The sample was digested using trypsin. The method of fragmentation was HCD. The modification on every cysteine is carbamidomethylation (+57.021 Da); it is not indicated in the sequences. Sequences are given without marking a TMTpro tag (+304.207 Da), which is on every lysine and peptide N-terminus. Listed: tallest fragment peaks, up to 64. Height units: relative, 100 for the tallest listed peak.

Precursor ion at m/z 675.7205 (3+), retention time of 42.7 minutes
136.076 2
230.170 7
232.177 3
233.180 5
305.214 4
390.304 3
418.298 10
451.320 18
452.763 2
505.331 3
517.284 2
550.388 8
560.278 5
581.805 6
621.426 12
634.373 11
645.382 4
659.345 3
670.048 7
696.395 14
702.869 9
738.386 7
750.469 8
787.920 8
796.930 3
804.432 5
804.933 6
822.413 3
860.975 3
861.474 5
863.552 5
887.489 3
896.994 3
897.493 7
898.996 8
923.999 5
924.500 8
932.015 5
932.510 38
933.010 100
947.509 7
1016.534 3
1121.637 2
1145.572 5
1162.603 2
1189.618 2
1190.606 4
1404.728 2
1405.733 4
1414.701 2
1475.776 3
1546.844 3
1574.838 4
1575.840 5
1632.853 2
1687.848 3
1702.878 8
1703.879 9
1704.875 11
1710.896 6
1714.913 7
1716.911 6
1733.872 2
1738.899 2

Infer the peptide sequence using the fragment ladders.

The 3+ precursor at m/z 675.7205 corresponds to a neutral mass of 2024.140 Da.

y series, C-terminal residue first, counted from water plus a proton (19.018):
y1 451.320: +432.302 = K(+304.21)
y2 550.388: +99.068 = V
y3 621.426: +71.038 = A
y4 750.469: +129.043 = E
y5 863.552: +113.083 = L/I
y7 1121.637: +258.085 = tentatively E + E
From the last y ion to the intact peptide (MH+): 903.51 = a stretch of undetermined residues

The b ions, taken from the N-terminus, build up from a proton (1.007):
b1 418.298: +417.291 = L/I with the terminal +304.21
b2 505.331: +87.033 = S
b3 634.373: +129.042 = E
b? 1162.603: +528.230 = a stretch of undetermined residues
b? 1404.728: +242.125 = a mass that would fit E + L/I
b? 1475.776: +71.048 = A
b? 1574.838: +99.062 = V
Subtracting water and the last b ion from MH+: 432.30 = K(+304.21)

Joining the ladders at b 634.373 and y 1121.637: 270.14 = a mass that would fit N + R

The steps fix LSE[270.14 Da][258.085 Da]LEAVK, where a mass stands for residues that they leave open. I and L are not distinguished.

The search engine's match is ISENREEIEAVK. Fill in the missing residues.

270.14 Da is NR, whose residues add up to 270.144.
258.085 Da is EE, whose residues add up to 258.085.
Its calculated mass is 2024.140 Da, and the precursor gives 2024.140.

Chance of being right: 0.99
Annotated peaks: y1 451.32; y9++ 696.40; y3 621.43; b3 634.37; b1 418.30; b9++ 702.87; y2 550.39; b11++ 787.92; y4 750.47; b10++ 738.39; parent-NH3+++ 670.05; b7++ 581.81; y11++ isotope 804.93; b7-NH3 1145.57; y11++ 804.43; b11 isotope 1575.84; y5 863.55; whole tag 305.21; b11 1574.84; b9 isotope 1405.73; b6-NH3 1016.53; b10 1475.78; b2 505.33; b5-NH3 887.49; a1 390.30; a11 1546.84; b5++ 452.76; b7 1162.60; b6++ 517.28; b9 1404.73; y7 1121.64